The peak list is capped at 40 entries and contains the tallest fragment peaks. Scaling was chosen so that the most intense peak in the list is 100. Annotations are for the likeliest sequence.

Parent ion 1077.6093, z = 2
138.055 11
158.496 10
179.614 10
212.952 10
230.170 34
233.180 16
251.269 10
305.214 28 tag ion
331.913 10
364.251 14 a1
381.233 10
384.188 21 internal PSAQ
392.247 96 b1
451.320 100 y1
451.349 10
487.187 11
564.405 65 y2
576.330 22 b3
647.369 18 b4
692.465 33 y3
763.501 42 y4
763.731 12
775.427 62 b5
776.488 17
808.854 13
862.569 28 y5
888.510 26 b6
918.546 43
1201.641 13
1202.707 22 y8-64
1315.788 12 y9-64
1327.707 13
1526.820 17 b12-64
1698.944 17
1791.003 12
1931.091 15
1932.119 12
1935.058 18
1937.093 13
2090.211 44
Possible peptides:
* (+304.21)-SPSAQLM(+15.99)EQVAQLK(+304.21) - 99%
Mods: a TMTpro tag on the N-terminus, oxidation on M7 and a TMTpro tag on K14; Elemental formula: C81[13C]14H162N20[15N]4O29S; Monoisotopic mass: 2153.2011 Da; Precursor mass error: +1.4 ppm; Explained intensity: 61%; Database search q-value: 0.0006; Protein: Dynactin subunit 1 (Dctn1, O08788); Location: 1183-1196; Observed mass: 2153.204 Da; Stretches of unproven order: P2-S3, M7-Q9

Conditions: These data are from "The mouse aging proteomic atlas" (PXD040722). Source organism: Mus musculus. Recorded for this sample: strain: C57BL/6J; genotype: wild type; mixed in run: ages 6, 15, 24 and 30 months. The peptides result from digestion with trypsin. Spectra from Orbitrap Fusion Lumos.